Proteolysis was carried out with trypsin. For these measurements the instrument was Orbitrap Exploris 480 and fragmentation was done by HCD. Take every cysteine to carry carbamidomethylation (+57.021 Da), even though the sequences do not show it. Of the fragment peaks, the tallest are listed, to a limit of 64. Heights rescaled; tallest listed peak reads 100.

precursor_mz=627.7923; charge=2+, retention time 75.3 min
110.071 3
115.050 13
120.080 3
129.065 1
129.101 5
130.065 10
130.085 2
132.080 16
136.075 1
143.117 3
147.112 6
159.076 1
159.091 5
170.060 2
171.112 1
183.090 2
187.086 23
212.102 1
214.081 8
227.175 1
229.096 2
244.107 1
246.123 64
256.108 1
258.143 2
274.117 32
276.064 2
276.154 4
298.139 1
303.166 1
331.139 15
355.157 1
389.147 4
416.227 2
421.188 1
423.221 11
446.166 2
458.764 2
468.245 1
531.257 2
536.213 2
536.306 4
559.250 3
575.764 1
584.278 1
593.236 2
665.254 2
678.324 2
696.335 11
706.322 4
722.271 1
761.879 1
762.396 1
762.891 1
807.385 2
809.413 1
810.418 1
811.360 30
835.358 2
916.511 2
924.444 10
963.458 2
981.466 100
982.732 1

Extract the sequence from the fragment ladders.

Given a precursor m/z of 627.7923 and a charge of 2+, the neutral mass equals 1253.570 Da.

y ladder (C-terminus first), start = water + proton (19.018):
y1 147.112: +128.094 = K
y2 276.154: +129.042 = E
y3 423.221: +147.067 = F
y4 536.306: +113.085 = L/I
y5 696.335: +160.029 = C(+57.02)
y6 811.360: +115.025 = D
y7 924.444: +113.084 = L/I
y8 981.466: +57.022 = G
MH+ exceeds the last y ion by 273.11, corresponding to possibly C(+57.02) + L/I, or S + W (order not shown)

b series, read from the N-terminus, beginning at a proton (1.007):
b2 274.117: +273.110 = possibly C(+57.02) + L/I, or S + W (order not shown)
b3 331.139: +57.022 = G
b5 559.250: +228.111 = possibly D + L/I, or E + V, or M + P (order not shown)

Partial sequence: [273.110]GLDCLFEK. I and L are not distinguished.

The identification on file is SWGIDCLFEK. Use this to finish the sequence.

273.110: SW, 273.111 by calculation
Total: 1253.575 Da calculated, 1253.570 Da from the precursor.

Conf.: 99%
Peaks accounted for:
981.466 → y8
246.123 → a2
274.117 → b2
811.360 → y6
331.139 → b3
423.221 → y3
696.335 → y5
924.444 → y7
147.112 → y1
129.101 → y1-H2O
159.091 → Imm-W
389.147 → IDC internal
276.154 → y2
536.306 → y4
559.250 → b5
120.080 → Imm-F
143.117 → GI-CO internal
446.166 → GIDC internal
130.085 → y1-NH3
258.143 → y2-H2O
531.257 → a5
678.324 → y5-H2O
536.213 → DCLF internal
276.064 → DC internal
963.458 → y8-H2O
244.107 → WG internal
421.188 → CLF internal
584.278 → y9++
575.764 → y9-NH3++
256.108 → b2-H2O
171.112 → GI internal